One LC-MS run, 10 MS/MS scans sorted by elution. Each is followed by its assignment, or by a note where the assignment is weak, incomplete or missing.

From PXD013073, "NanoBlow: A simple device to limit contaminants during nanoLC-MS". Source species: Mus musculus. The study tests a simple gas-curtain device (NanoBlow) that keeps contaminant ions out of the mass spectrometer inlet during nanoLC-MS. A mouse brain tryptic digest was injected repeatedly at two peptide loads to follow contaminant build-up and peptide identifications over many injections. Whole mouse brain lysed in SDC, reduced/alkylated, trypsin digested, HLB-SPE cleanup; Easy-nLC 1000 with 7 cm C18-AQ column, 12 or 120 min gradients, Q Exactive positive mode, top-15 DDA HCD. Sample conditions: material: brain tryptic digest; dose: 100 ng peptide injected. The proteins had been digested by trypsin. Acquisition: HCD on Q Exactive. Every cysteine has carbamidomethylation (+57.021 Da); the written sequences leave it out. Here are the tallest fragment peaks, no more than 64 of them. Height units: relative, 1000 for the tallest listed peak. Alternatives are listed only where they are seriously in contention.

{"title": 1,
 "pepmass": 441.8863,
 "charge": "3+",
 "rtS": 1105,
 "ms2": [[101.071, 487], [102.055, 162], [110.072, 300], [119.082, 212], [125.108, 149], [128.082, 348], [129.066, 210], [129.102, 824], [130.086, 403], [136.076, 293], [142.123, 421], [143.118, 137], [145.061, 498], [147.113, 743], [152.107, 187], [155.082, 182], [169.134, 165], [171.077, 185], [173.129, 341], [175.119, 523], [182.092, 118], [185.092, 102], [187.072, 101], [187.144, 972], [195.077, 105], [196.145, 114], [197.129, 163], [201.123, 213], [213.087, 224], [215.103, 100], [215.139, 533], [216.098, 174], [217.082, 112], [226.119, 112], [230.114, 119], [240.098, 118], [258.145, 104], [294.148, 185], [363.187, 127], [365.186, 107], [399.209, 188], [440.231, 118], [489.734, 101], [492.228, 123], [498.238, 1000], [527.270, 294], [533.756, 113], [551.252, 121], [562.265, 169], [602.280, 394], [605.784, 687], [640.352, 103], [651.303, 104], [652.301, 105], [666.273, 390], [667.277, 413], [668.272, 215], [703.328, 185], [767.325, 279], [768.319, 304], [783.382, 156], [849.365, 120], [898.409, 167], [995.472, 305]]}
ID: ISGAPDKYESEK
Chance of being right: 99%
Formula: C57H90N14O22 | Intensity explained: 37% | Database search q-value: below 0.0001
Peak labels: y8++ (498.24); y1-H2O (129.10); y1 (147.11); y11++ (605.78); y1-NH3 (130.09); a2 (173.13); y8 (995.47); imm. Y (136.08); b2 (201.12); internal-SGA (216.10); y10++ (562.27); y7 (898.41); imm. E (102.06); y6 (783.38); y3 (363.19); y4 (492.23); y9++ (533.76); internal-GAP (226.12); b3 (258.15)

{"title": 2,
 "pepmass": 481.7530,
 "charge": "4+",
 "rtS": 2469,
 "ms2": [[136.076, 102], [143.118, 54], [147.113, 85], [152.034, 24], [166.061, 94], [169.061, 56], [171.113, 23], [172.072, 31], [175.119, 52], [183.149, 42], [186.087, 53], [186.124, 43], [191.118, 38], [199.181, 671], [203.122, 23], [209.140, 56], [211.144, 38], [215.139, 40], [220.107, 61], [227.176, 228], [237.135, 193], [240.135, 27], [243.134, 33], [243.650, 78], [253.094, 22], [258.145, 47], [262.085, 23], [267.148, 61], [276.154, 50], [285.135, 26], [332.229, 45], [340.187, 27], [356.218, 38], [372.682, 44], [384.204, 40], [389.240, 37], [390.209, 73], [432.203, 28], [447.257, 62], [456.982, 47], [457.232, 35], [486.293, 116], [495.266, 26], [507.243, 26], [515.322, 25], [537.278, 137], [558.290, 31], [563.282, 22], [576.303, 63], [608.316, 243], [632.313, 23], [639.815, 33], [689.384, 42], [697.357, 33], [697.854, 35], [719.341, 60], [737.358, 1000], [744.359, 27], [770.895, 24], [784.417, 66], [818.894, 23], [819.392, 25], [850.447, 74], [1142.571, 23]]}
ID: VHFFTQDHKPSNPLEK
Chance of being right: 99%
Formula: C88H130N24O25 | Intensity explained: 20% | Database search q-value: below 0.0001
Peak labels: b2 (237.14); y4 (486.29); y1 (147.11); y4++ (243.65); y7 (784.42); a2 (209.14); y2 (276.15); y2-H2O (258.15); y15++++ (456.98); b3 (384.20); y3 (389.24); y15++++ isotope (457.23); y12++ isotope (697.85); y12++ (697.36); y13++ (770.90); b5 (632.31); y14+++ (563.28)
Apparently also in the isolation window: LIEAFSQR (2+, m/z 482.27): y1 (175.12); b2 (227.18); b3 (356.22); y3 (390.21); y4 (537.28); y5 (608.32); y6 (737.36); y7 (850.45)

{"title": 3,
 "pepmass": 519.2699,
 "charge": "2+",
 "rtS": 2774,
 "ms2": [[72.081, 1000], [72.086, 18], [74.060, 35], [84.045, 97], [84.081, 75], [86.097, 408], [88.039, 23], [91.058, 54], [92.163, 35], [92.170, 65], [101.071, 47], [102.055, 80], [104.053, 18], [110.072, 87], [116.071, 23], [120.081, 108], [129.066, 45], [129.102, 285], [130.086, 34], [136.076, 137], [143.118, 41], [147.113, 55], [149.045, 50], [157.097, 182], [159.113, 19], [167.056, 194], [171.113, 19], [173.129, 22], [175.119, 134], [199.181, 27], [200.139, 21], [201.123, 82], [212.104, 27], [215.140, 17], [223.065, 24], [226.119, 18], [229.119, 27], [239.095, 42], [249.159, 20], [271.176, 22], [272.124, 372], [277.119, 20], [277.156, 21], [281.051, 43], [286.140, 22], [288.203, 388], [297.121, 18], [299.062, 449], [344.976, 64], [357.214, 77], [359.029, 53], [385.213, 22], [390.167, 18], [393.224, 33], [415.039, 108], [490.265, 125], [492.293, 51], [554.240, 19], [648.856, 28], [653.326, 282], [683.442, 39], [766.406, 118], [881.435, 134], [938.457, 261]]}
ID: VGDLYSDLR
Chance of being right: 99%
Formula: C45H72N12O16 | Intensity explained: 64% | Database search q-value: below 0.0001
Peak labels: imm. V (72.08); imm. L/I (86.10); y2 (288.20); b3 (272.12); a2 (129.10); y5 (653.33); y8 (938.46); b2 (157.10); imm. Y (136.08); y1 (175.12); y7 (881.44); y4 (490.27); y6 (766.41); internal-DL-CO (201.12); a4 (357.21); internal-DL (229.12); imm. D (88.04); internal-GDL (286.14); b4 (385.21); y2-NH3 (271.18); internal-LY (277.16); internal-LY-CO (249.16)

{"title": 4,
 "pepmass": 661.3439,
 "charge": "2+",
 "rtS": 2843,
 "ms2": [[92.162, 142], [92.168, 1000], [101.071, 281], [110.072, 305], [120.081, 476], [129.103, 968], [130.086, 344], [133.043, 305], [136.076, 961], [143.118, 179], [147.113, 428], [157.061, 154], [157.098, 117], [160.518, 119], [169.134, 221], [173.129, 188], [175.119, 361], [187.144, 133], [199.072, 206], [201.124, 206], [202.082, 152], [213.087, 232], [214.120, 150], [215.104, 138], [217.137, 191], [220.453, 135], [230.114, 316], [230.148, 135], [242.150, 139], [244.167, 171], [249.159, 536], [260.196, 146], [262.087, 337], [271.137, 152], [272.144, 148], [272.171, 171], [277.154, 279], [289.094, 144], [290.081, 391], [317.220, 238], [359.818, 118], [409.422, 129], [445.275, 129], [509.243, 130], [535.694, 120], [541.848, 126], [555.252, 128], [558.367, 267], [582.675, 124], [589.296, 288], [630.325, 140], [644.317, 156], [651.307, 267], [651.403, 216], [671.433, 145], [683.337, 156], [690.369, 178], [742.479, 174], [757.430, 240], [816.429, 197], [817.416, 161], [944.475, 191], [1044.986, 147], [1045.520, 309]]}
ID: LYTQNIDGLER
Chance of being right: 75%
Peak labels: imm. Y (136.08); a2 (249.16); y1 (175.12); y9 (1045.52); y5 (589.30); imm. Q (101.07); b2 (277.15); y7 (816.43); y8 (944.48)

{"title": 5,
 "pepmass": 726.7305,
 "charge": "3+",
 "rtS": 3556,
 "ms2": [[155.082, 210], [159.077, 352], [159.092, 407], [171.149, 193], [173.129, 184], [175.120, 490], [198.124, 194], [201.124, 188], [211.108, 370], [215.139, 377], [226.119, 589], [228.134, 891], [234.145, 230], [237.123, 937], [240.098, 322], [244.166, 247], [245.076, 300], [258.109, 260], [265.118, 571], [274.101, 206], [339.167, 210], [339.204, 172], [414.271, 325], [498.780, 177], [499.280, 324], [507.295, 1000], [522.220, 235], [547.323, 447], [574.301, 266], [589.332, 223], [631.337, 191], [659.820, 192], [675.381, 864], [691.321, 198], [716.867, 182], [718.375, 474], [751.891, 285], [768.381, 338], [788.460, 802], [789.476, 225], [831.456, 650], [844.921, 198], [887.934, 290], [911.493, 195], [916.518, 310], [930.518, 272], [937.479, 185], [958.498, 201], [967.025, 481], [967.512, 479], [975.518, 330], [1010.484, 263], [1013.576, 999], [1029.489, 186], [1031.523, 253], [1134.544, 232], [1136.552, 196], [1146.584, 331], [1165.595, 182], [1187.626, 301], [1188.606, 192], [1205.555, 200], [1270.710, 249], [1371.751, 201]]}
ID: no peptide assigned

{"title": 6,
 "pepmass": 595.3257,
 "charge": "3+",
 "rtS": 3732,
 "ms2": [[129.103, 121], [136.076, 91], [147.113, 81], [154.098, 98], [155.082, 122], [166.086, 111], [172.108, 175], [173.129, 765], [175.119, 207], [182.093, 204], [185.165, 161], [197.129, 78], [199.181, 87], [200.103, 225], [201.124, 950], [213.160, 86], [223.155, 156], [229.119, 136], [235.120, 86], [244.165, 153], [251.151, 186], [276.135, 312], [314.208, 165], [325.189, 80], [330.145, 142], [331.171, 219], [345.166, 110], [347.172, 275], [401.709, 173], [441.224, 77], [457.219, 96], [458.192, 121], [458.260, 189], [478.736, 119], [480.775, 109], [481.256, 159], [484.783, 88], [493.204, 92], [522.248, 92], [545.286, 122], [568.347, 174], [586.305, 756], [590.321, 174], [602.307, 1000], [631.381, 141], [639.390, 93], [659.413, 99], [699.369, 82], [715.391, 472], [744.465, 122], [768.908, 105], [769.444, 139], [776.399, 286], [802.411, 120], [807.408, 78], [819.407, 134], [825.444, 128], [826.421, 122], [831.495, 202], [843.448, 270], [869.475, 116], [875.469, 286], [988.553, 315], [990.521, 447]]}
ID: no peptide assigned

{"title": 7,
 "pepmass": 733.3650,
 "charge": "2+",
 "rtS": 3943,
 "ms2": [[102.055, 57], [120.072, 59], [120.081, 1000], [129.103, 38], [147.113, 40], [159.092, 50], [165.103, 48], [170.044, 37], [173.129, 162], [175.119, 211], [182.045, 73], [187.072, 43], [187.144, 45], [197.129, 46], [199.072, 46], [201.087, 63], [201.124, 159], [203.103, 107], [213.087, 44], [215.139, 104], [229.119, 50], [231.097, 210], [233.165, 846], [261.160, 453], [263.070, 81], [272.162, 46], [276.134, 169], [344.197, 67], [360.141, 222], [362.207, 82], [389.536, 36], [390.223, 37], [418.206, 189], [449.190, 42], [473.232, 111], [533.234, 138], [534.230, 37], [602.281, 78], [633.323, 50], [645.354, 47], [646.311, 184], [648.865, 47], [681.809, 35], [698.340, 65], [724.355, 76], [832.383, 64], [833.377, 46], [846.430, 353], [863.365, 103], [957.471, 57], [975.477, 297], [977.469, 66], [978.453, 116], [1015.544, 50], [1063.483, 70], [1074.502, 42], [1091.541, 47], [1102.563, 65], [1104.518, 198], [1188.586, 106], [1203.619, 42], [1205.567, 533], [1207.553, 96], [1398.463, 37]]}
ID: FLTEELSLDQDR
Chance of being right: 99%
Formula: C63H100N16O24 | Intensity explained: 69% | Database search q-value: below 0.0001
Peak labels: imm. F (120.08); a2 (233.17); y10 (1205.57); b2 (261.16); y7 (846.43); y8 (975.48); internal-TEE (360.14); y1 (175.12); internal-TE (231.10); y9 (1104.52); y3 (418.21); y5 (646.31); y4 (533.23); internal-TE-CO (203.10); internal-LT (215.14); b3 (362.21); b5-H2O (602.28); precursor-H2O++ (724.36); b3-H2O (344.20); imm. E (102.06); y8-H2O (957.47); internal-LD (229.12); internal-LT-H2O (197.13); internal-LT-CO (187.14); internal-TE-H2O (213.09)
Apparently also in the isolation window: SLAESIDDALNCR (2+, m/z 732.34): b2 (201.12); b3 (272.16); y3 (449.19); y7 (863.37); y9 (1063.48)

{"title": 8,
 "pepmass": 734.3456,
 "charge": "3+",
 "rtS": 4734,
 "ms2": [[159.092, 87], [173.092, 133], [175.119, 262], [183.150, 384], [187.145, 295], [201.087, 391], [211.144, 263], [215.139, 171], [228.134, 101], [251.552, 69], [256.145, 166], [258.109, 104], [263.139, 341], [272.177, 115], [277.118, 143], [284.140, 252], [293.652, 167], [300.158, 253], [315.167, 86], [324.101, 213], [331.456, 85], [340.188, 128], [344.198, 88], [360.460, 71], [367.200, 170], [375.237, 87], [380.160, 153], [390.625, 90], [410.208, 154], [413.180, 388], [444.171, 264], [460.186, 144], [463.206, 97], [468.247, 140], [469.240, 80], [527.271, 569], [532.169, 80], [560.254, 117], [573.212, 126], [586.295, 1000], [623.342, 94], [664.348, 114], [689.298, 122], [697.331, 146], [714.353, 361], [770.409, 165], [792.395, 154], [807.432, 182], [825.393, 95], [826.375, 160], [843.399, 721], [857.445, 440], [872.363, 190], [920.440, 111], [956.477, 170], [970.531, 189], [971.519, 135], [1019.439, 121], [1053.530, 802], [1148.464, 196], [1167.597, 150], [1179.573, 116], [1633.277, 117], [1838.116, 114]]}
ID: AEVCPWEFEPLEQPNAER
Chance of being right: 99%
Formula: C97H141N25O32S | Intensity explained: 65% | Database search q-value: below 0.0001
Peak labels: y5 (586.30); y9 (1053.53); y7 (843.40); y9++ (527.27); b2 (201.09); internal-PWE (413.18); internal-PL-CO (183.15); y6 (714.35); internal-CPW (444.17); internal-PL (211.14); y1 (175.12); b3 (300.16); internal-PW (284.14); b9 (1148.46); b7 (872.36); y8 (956.48); y5++ (293.65); internal-PW-CO (256.15); y7-NH3 (826.38); y6-NH3 (697.33); b4 (460.19); internal-EF (277.12); internal-PLEQ (468.25); a2 (173.09); internal-EPL (340.19); internal-CPWE (573.21); internal-PWEFE (689.30); b8 (1019.44); internal-PWEF (560.25); internal-EQ (258.11); y7-H2O (825.39); imm. W (159.09)

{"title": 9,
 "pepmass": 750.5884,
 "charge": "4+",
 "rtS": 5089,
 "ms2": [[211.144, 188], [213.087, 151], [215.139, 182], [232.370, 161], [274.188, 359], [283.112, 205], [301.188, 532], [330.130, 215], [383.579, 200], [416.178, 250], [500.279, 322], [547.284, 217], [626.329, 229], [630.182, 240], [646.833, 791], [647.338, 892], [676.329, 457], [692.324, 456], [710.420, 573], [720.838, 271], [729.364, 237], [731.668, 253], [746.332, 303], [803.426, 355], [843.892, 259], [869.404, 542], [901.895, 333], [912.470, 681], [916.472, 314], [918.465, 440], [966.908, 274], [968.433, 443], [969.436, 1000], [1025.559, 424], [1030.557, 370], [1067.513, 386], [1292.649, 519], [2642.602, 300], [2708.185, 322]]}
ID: DGKDYIFEVMDCSM[Oxidation]PLIGEHQVEDR
Chance of being right: 80%
Alternatives: DGKDYIFEVM[Oxidation]DCSMPLIGEHQVEDR (prob. 10%)
Localization is not certain.
Peak labels (first sequence): y8 (969.44); y11++ isotope (647.34); y11++ (646.83); y11 (1292.65); b6 (692.32); b8 (968.43); b9 (1067.51); precursor-NH3++++ (746.33); y16++ (966.91); y14++ (843.89); b4 (416.18)

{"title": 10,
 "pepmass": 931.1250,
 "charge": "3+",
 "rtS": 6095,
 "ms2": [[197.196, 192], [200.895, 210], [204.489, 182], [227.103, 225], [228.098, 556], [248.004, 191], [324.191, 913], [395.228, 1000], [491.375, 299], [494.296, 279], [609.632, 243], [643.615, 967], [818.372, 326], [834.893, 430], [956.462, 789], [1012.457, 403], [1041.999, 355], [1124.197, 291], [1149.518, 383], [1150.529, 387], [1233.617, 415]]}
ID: [Gln->pyro-Glu]-QVLAVEEQLEHCMLGHTIDLNSGSK
Chance of being right: 60%
Peak labels: b4 (395.23); b3 (324.19); y17++ (956.46); y20++ (1149.52); b5 (494.30)